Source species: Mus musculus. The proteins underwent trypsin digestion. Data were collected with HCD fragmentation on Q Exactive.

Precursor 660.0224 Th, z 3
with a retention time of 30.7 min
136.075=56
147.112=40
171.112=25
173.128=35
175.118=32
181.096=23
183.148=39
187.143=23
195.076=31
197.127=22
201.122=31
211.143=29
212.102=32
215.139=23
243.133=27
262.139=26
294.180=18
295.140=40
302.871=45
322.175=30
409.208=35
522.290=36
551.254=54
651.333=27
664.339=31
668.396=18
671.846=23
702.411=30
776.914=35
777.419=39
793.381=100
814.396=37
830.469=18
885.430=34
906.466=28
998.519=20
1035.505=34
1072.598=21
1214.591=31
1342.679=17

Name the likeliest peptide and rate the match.
NPTIPLKSELAYEIFDK, 99%

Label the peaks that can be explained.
{"Imm-Y": 136.075, "y1": 147.112, "internal-IP-CO": 183.148, "internal-TI-CO": 187.143, "b2-NH3": 195.076, "internal-TI-H2O": 197.127, "internal-IP": 211.143, "b2": 212.102, "internal-TI": 215.139, "internal-EL": 243.133, "y2": 262.139, "b3-H2O": 295.140, "y3": 409.208, "y4": 522.290, "y5": 651.333, "internal-PLKSEL": 668.396, "y11^2": 671.846, "y13^2": 776.914, "y13^2 13C": 777.419, "y6": 814.396, "y7": 885.430, "y8": 998.519, "y10": 1214.591, "y11": 1342.679}

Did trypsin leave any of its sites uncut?
1, located after K7.

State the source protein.
Myomesin 2 (Myom2, Q14BI5), residues 1013 to 1029.

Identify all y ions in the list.
y1, y2, y3, y4, y5, y6, y7, y8, y10, y11 and y13.

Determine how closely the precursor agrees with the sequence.
Error -0.3 ppm vs. calculated m/z 660.0226.